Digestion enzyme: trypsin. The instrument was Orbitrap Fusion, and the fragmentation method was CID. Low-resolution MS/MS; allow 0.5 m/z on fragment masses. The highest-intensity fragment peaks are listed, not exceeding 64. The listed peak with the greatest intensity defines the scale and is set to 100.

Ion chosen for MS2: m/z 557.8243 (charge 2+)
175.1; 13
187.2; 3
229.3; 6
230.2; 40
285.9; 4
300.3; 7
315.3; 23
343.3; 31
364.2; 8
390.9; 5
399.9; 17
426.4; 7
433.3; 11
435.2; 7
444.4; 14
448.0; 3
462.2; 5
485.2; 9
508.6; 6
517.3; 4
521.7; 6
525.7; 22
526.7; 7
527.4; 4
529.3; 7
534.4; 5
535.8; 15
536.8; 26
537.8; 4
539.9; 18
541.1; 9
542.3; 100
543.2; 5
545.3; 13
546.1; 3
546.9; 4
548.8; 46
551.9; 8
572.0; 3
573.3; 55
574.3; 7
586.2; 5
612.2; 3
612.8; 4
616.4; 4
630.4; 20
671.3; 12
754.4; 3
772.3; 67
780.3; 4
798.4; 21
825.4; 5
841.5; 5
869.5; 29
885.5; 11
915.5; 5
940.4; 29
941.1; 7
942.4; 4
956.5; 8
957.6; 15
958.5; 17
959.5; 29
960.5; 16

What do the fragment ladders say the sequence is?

The precursor appears at m/z 557.8243 with charge 2+; its neutral mass is 1113.634 Da.

y ladder as read from the C-terminus, with water plus a proton (19.018) as the base:
y1 175.1: +156.1 = R
y 485.2: +310.1 = a mass that would fit F + Y, or M(+15.99) + Y
y 542.3: +57.1 = G
y 671.3: +129.0 = E
y 772.3: +101.0 = T
Mass difference, last y ion to MH+: 342.3 = L/I with the terminal +229.16

Here is the b series, read from the N-terminus and starting from a proton (1.007):
b1 343.3: +342.3 = L/I with the terminal +229.16
b2 444.4: +101.1 = T
b3 573.3: +128.9 = E
b4 630.4: +57.1 = G
b6 798.4: +168.0 = a mass that would fit A + P
b7 869.5: +71.1 = A
b8 940.4: +70.9 = A
Whole peptide (MH+, less water) minus the last b ion: 156.2 = R

From these steps alone: (tmt)-LTEG[168.0]AAR. L stands for leucine or isoleucine, which have the same mass.

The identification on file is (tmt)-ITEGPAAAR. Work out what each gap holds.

- PA: calculated 168.090, observed 168.0
Peptide mass: 1113.635 Da (calculated).

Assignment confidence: 99%
Annotation: {"542.3": "y6", "772.3": "y8", "573.3": "b3", "548.8": "p-18^2", "343.3": "b1", "940.4": "b8", "869.5": "b7", "315.3": "a1", "798.4": "b6", "630.4": "b4", "444.4": "b2", "175.1": "y1", "545.3": "a3", "671.3": "y7", "485.2": "y5", "426.4": "b2-18", "574.3": "b3 13C", "841.5": "a7", "543.2": "y6 13C", "780.3": "b6-18", "754.4": "y8-18"}